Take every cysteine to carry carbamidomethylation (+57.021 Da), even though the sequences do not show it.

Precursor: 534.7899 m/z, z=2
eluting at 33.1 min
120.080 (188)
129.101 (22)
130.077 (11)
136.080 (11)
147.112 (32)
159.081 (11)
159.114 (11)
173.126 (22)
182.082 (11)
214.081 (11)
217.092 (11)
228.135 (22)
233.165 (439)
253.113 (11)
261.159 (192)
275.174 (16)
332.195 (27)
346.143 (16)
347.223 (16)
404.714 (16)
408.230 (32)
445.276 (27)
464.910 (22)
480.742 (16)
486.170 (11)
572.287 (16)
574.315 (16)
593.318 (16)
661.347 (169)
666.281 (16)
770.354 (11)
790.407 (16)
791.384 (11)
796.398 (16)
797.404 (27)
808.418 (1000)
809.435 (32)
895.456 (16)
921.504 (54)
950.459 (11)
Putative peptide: FIFSEIGQK, probability 99%
Monoisotopic mass: 1067.5651 Da; Explained intensity: 86%; Cleavages seen: 8 of 8; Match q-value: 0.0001; Order taken from the database: none
What each peak is: y1 (147.112), y2 (275.174), y3 (332.195), y4 (445.276), y5 (574.315), y6 (661.347), y7 (808.418), y7(2+) (404.714), y8 (921.504), b2 (261.159), b3 (408.230), y1-H2O (129.101), y7-H2O (790.407), y7-NH3 (791.384), a2 (233.165), F immonium (120.080)

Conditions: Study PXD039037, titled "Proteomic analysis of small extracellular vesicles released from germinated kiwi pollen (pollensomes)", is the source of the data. Organism: Actinidia chinensis. The peptides result from digestion with trypsin. The instrument used was TripleTOF 6600.